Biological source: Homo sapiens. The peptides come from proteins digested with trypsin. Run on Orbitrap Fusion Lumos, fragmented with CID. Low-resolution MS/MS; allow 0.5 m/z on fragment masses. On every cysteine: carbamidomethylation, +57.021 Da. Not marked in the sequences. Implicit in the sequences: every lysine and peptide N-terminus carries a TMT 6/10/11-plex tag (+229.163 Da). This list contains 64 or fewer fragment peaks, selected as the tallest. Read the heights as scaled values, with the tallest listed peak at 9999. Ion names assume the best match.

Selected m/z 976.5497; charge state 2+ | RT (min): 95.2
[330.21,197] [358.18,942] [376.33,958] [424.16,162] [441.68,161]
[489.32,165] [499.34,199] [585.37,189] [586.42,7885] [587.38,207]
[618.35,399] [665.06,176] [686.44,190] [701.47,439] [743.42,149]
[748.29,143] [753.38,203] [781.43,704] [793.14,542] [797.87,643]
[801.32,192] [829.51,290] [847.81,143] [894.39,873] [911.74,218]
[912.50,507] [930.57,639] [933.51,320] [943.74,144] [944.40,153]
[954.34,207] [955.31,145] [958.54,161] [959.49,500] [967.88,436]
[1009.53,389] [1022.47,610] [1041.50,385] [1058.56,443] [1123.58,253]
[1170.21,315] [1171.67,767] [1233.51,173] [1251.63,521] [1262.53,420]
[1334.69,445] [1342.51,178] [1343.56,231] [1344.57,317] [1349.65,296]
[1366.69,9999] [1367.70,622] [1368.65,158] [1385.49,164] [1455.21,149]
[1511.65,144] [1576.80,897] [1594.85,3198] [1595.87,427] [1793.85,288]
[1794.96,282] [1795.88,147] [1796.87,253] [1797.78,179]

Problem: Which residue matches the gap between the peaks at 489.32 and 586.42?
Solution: A gap of 97.10 fits proline (P), residue mass 97.05.

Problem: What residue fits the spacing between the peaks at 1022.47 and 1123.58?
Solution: gap=101.11; residue=threonine (T); residue mass=101.05

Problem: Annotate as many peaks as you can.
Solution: b(9) at 1366.69, y(3) at 586.42, y(11) at 1594.85, y(1) at 376.33, b(1) at 358.18, b(11) at 1576.80, b(5) at 894.39, y(8) at 1171.67, b(4) at 781.43, y(11)(2+) at 797.87, y(6) at 930.57, b(9)+i at 1367.70, b(6) at 1022.47, b(8) at 1251.63, y(6)-H2O at 912.50, y(9) at 1334.69, y(7) at 1058.56, y(4) at 701.47, y(11)+i at 1595.87, b(3) at 618.35, y(7)-NH3 at 1041.50, b(9)-NH3 at 1349.65, y(5) at 829.51, b(7) at 1123.58, y(3)+i at 587.38, a(4) at 753.38, a(1) at 330.21, y(2) at 489.32

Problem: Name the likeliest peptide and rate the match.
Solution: QPYYLQTQDPIK
Est. probability: 99%
Also possible: none

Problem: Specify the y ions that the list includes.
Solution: y1, y2, y3, y4, y5, y6, y7, y8, y9 and y11.

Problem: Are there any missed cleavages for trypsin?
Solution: Missed cleavages: none.

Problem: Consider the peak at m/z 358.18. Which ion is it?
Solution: The peak at m/z 358.18 comes from b(1), that is, the first residue (Q), charge 1+.

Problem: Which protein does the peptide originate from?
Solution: Nonsense-mediated mRNA decay factor SMG7 (SMG7, Q92540), residues 818 to 829.